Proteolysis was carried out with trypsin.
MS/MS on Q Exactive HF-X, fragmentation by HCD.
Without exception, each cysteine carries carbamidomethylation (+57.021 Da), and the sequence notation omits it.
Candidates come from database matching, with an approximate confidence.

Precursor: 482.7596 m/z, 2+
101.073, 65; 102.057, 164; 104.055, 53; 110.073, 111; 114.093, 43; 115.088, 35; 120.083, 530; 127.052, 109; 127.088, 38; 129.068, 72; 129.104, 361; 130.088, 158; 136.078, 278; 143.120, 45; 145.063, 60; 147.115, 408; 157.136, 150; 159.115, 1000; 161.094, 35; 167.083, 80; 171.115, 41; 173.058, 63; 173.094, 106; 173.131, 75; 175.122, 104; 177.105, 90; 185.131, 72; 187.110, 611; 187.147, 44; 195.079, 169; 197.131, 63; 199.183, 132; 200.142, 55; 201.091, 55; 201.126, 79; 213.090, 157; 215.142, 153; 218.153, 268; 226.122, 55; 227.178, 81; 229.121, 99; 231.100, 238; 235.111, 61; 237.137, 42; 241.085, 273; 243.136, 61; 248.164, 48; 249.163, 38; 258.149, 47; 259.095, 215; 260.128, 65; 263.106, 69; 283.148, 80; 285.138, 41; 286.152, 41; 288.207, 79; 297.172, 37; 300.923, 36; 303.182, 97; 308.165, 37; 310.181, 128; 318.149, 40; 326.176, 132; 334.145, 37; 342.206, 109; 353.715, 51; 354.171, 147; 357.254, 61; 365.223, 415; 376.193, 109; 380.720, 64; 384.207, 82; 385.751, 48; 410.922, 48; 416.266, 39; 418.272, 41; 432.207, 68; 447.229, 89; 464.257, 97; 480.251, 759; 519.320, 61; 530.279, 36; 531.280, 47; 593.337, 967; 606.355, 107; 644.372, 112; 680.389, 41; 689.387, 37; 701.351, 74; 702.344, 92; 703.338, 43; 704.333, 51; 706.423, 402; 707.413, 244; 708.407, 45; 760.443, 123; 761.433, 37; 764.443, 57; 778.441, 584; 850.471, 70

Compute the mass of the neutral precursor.
With 1.00728 as the proton mass, (m/z − 1.00728) × 2 = 963.505 Da.

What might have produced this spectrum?
EEILDFAK
Probability: 99%

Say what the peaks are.
y5 at 593.337 | y4 at 480.251 | F immonium at 120.083 | y3 at 365.223 | y1 at 147.115 | y6 at 706.423 | y1-H2O at 129.104 | b2-H2O at 241.085 | y2 at 218.153 | a2 at 231.100 | b2 at 259.095 | a1 at 102.057 | y1-NH3 at 130.088 | b3-H2O at 354.171 | internal ILD at 342.206 | internal LDF at 376.193 | internal LDFA at 447.229 | y2-NH3 at 201.126 | y2-H2O at 200.142 | y6++ at 353.715 | internal DFA at 334.145 | y5++ at 297.172